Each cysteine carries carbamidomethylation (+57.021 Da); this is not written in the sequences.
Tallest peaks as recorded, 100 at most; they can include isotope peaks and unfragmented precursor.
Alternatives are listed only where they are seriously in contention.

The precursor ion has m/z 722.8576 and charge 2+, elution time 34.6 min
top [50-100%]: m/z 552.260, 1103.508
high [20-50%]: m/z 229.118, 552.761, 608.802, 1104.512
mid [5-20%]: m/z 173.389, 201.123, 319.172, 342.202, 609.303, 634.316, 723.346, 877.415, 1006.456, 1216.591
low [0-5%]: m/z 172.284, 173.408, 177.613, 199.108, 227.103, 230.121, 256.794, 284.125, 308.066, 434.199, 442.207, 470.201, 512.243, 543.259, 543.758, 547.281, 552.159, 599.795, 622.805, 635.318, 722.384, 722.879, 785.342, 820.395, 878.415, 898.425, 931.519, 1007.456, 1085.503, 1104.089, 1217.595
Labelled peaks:
y3 319.172
y4 434.199
y5 547.281
y6 634.316
y7 820.395
y8 877.415
y9 1006.456
y10 1103.508
y10 2+ 552.260
y11 1216.591
y11 2+ 608.802
b2 229.118
b3 342.202
b8 898.425
y10-H2O 1085.503
y10-H2O 2+ 543.259
y11-H2O 2+ 599.795
a2 201.123
int PE-CO 199.108
int PE 227.103
int PEG 284.125
int PEGW 470.201
b2 isotope 230.121
y10-H2O 2+ isotope 543.758
y10 2+ isotope 552.761
y11 2+ isotope 609.303
y6 isotope 635.318
y8 isotope 878.415
y9 isotope 1007.456
y10 isotope 1104.512
y11 isotope 1217.595
Match: VQ[Deamidated]IPEGWSLDGSR [98%]
Mods: deamidation on Q2
Monoisotopic mass: 1443.6994 Da
Error: +0.9 ppm
Intensity explained: 92%
Organism: Ferrimicrobium acidiphilum
Measured neutral mass: 1443.701 Da
Order not shown by the fragments: V1-Q2, G11-R13

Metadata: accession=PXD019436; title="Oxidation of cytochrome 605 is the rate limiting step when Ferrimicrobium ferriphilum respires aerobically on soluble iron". Taxon: Ferrimicrobium acidiphilum DSM 19497. Sample details: run type: fraction series; strain: DSM 19497; material: cells; fraction: basic reverse phase fraction 09. The protease here was trypsin. MS instrument: Orbitrap Fusion | fragmentation: HCD.